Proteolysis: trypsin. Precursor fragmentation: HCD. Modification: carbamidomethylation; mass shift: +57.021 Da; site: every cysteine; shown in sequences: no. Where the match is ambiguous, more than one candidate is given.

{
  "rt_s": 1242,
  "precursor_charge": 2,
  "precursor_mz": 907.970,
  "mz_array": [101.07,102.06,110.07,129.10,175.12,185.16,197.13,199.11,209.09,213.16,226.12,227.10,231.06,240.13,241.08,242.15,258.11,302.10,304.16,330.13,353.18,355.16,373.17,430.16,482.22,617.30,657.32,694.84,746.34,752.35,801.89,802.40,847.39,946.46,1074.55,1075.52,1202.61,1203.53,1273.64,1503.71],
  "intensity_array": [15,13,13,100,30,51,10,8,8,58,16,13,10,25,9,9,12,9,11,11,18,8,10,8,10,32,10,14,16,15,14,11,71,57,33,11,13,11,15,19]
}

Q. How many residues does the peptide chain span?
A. Its length is 16 residues.

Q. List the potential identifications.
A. VLVN[Deamidated]DAQKVTEGQQER
Match confidence: 0.99

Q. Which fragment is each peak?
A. {"175.12": "y1", "304.16": "y2", "617.30": "y5", "746.34": "y6", "847.39": "y7", "946.46": "y8", "1074.55": "y9", "1202.61": "y10", "1273.64": "y11", "694.84": "y12^2+", "1503.71": "y13", "752.35": "y13^2+", "801.89": "y14^2+", "213.16": "b2", "185.16": "a2", "231.06": "internal N[Deamidated]D", "258.11": "internal QE", "302.10": "internal N[Deamidated]DA", "330.13": "internal VN[Deamidated]D", "430.16": "internal N[Deamidated]DAQ", "101.07": "imm. Q", "102.06": "imm. E"}

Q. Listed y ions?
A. y1, y2, y5, y6, y7, y8, y9, y10, y11, y12, y13 and y14.